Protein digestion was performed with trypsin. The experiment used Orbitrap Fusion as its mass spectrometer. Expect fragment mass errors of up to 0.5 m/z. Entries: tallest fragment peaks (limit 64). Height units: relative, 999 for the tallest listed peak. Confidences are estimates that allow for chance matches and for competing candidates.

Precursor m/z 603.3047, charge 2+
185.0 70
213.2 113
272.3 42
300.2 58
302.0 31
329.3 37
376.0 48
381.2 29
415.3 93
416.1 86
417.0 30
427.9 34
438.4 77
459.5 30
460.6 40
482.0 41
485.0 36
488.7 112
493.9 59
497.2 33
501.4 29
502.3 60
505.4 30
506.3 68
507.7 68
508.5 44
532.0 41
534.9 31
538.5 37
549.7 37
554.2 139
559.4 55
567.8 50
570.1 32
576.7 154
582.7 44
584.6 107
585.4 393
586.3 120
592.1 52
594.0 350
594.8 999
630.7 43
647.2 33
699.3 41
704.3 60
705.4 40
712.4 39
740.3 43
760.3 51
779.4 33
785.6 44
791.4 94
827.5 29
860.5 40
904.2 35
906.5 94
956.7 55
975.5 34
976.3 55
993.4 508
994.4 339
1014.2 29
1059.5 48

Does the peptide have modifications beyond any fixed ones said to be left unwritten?
No reportable modification.

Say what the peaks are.
647.2: y6; 704.3: y7; 791.4: y8; 906.5: y9; 993.4: y10; 554.2: y11++; 213.2: b2; 300.2: b3; 415.3: b4; 502.3: b5; 1059.5: b11; 975.5: y10-H2O; 699.3: b8-H2O; 272.3: a3; 594.0: precursor-H2O++; 994.4: y10 M+1

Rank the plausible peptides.
1. VLSDSGASLNDK [99%]